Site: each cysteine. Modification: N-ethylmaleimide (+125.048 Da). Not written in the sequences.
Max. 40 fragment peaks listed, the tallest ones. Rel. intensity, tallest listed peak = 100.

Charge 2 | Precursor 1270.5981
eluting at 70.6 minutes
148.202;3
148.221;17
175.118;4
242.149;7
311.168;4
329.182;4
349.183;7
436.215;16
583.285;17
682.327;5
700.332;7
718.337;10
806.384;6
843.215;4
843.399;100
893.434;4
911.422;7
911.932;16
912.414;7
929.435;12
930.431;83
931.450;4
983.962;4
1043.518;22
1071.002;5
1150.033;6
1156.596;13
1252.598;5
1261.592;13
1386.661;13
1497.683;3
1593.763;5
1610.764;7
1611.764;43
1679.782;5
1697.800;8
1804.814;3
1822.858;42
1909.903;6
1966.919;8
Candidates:
1) LQSASSGSPNPQDDLLSPYFSSSR, probability 99%
PTMs: none
Elemental formula: C108H166N30O41
Theoretical neutral mass: 2539.1827 Da
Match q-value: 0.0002
Annotation:
175.118	y_1
242.149	b_2
311.168	b_3-18
329.182	b_3
349.183	y_3
436.215	y_4
583.285	y_5
700.332	b_8-18
718.337	b_8
806.384	y_14^2
843.399	y_7
911.422	b_10-18
911.932	y_16^2
912.414	b_10-17
929.435	b_10
930.431	y_8
983.962	y_18^2
1043.518	y_9
1071.002	y_20^2
1150.033	y_22^2
1156.596	y_10
1261.592	parent-18^2
1386.661	y_12
1497.683	b_15
1610.764	b_16
1611.764	y_14
1679.782	b_17-18
1697.800	b_17
1822.858	y_16
1909.903	y_17
1966.919	y_18

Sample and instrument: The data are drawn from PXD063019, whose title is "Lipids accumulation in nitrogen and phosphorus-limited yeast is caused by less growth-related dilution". Organisms in this study: Yarrowia lipolytica and Rhodotorula toruloides. Experimental condition: strain: IFO0880; material: cells; method: label-free data-dependent acquisition, Orbitrap Fusion Lumos. Peptides were produced with trypsin as the protease. Fragmentation by HCD.